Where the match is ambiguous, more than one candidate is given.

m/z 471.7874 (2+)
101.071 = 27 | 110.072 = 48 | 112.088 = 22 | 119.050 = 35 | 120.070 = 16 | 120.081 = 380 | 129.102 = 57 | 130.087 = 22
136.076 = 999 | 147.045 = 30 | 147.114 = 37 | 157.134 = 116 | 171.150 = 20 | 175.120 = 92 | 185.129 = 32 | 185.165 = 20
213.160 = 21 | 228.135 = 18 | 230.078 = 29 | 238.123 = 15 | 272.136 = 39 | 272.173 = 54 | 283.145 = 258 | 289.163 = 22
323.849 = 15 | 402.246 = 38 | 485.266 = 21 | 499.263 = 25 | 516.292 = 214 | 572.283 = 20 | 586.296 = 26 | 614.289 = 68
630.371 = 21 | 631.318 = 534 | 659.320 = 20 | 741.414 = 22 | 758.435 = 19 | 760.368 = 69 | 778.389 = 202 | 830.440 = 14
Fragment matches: 157.134 = a2+ | 129.102 = y1-H2O+ | 147.114 = y1+ | 185.129 = b2+ | 101.071 = Imm-Q | 130.087 = y1-NH3+ | 741.414 = y7-NH3+ | 630.371 = y6+ | 758.435 = y7+
Candidate peptides:
  AIQGEIIAK - 0.90
Formula: C42H75N11O13 | Monoisotopic mass: 941.5546 Da | Precursor error: +6.0 ppm | Intensity explained: 9% | Bonds covered: 3 of 8 | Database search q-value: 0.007 | Source protein: Putative ATP-dependent helicase IRC3 (IRC3, Q06683) | Protein positions: 418-426 | Species: Saccharomyces cerevisiae | Observed mass: 941.560 Da

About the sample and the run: Sample organism: Saccharomyces cerevisiae. Sample details: material: mitochondria; genotype: fmp40 deletion; method: Orbitrap Exploris 480, DDA positive mode. For digestion, trypsin was used. Fragmentation used: HCD.